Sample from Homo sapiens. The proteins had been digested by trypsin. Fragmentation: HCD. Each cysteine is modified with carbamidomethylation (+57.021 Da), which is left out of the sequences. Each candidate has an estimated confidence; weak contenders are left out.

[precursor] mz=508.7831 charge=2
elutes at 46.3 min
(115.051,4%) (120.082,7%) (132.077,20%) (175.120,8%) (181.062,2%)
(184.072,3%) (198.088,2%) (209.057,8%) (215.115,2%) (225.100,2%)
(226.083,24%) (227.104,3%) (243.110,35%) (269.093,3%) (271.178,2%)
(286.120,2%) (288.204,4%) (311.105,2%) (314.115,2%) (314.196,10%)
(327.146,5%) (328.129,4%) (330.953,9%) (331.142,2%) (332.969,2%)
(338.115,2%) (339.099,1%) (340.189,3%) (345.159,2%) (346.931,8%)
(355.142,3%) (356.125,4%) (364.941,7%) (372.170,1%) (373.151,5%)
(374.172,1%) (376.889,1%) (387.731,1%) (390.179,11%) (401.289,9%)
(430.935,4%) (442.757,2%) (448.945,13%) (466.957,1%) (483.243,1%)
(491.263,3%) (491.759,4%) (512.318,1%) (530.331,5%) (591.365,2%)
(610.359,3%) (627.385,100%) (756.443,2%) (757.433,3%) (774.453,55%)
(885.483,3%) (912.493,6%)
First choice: NQFPEILR
ID confidence: firm
Modified residues: none
Calculated mass: 1015.5451 Da
Bond coverage: 6 of 7
Protein match: Melanoma-associated antigen E1 (MAGEE1, Q9HCI5)
Residues: 527-534
Organism: Homo sapiens
Order taken from the database: N1-Q2
Ions assigned:
m/z 627.385: y5
m/z 774.453: y6
m/z 243.110: b2
m/z 226.083: b2-NH3
m/z 390.179: b3
m/z 314.196: y5²⁺
m/z 401.289: y3
m/z 175.120: y1
m/z 120.082: F immonium
m/z 530.331: y4
m/z 373.151: b3-NH3
m/z 288.204: y2
m/z 610.359: y5-NH3
m/z 340.189: internal PEI
m/z 227.104: internal PE
m/z 885.483: y7-NH3
m/z 757.433: y6-NH3
m/z 442.757: y7-H2O²⁺
m/z 756.443: y6-H2O
m/z 225.100: b2-H2O
m/z 215.115: a2
m/z 271.178: y2-NH3
m/z 374.172: internal FPE
m/z 512.318: y4-H2O
m/z 387.731: y6²⁺
m/z 372.170: b3-H2O